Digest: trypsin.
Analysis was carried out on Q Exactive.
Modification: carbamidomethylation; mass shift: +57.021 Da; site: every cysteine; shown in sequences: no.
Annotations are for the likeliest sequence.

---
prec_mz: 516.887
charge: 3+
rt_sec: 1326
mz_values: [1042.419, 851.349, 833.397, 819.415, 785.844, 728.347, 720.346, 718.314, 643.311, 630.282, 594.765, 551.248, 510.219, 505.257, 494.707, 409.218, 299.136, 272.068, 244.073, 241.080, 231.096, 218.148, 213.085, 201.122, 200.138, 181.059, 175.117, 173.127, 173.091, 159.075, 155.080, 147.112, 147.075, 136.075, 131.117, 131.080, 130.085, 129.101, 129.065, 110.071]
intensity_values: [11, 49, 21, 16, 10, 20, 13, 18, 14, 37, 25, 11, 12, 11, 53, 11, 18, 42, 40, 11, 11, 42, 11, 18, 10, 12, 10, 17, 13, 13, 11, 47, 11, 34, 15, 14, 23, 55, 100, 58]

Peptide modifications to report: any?
No modification to report.

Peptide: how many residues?
14 amino acid residues.

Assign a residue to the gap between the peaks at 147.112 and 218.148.
Gap of 71.036 observed, consistent with residue mass 71.037 for alanine (A).

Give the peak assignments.
| m/z | ion |
|---|---|
| 110.071 | imm. H |
| 129.101 | y1-H2O |
| 130.085 | y1-NH3 |
| 131.080 | AS-CO internal |
| 147.112 | y1 |
| 159.075 | AS internal |
| 200.138 | y2-H2O |
| 201.122 | y2-NH3 |
| 213.085 | ET-H2O internal |
| 218.148 | y2 |
| 231.096 | ET internal |
| 272.068 | b2-H2O |
| 409.218 | ASLH internal |
| 494.707 | y9^2 |
| 505.257 | y5 |
| 551.248 | y10^2 |
| 594.765 | y11^2 |
| 630.282 | y12^2 |
| 851.349 | y8 |

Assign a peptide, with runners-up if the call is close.
ECASLHGCETGEAK (confidence 0.99)

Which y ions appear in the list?
y1, y2, y5, y8, y9, y10, y11 and y12.

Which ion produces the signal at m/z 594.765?
Assignment for m/z 594.765: y11^2, i.e. the last 11 residues (SLHGCETGEAK), charge 2+.

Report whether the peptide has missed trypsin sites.
No.

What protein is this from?
Mono-ADP ribosylhydrolase 1 (MACROD1, A0A671X5Q7), residues 233 to 246.